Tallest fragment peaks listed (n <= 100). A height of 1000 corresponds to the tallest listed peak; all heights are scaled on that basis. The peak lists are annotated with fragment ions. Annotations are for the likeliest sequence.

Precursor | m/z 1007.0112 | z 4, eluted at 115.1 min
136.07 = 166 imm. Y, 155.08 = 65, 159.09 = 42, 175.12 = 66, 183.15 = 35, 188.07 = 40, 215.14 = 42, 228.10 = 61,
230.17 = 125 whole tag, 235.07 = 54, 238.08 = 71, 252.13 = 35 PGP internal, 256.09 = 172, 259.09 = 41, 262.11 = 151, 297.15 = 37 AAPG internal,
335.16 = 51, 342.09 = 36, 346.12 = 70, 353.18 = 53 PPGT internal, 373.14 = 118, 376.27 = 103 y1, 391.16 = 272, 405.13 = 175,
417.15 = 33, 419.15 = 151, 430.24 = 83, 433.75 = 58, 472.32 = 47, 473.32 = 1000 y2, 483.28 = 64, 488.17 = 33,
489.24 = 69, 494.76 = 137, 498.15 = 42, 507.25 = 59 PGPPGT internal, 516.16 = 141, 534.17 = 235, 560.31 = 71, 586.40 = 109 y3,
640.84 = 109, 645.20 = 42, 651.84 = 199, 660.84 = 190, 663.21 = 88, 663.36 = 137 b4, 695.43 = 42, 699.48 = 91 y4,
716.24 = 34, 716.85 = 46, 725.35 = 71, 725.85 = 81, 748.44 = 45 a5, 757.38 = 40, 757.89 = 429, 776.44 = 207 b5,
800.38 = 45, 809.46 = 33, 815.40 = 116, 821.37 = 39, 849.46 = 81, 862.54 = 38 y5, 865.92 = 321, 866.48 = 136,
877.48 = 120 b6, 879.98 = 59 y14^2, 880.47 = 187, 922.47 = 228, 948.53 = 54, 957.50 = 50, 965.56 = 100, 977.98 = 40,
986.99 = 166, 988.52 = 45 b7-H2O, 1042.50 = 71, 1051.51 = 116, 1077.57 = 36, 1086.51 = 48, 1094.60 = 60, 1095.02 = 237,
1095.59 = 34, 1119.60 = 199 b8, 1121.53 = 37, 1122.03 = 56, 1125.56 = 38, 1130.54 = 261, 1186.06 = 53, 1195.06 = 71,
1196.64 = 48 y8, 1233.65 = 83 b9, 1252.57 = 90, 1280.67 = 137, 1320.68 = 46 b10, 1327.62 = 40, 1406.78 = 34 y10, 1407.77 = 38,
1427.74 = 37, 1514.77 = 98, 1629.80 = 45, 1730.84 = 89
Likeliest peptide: (+229.16)-FTANITELNSMM(+15.99)LSTAAAPGPPGTPIC(+57.02)SSYLIPK(+229.16) (confidence 0.45); else (+229.16)-FTANITELNSM(+15.99)MLSTAAAPGPPGTPIC(+57.02)SSYLIPK(+229.16) (confidence 0.40)
Positional isomers that this scan does not fully resolve.

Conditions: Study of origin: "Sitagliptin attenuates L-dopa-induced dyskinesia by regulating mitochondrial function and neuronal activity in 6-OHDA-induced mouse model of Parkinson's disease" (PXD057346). Sample species: Mus musculus. Conditions of this sample: run type: fraction series; material: striatum; mixed conditions: vehicle + L-dopa and sitagliptin + L-dopa; fraction: fraction 01. The protein sample was treated with trypsin for digestion. Spectra were acquired by HCD fragmentation; the instrument was Orbitrap Exploris 240.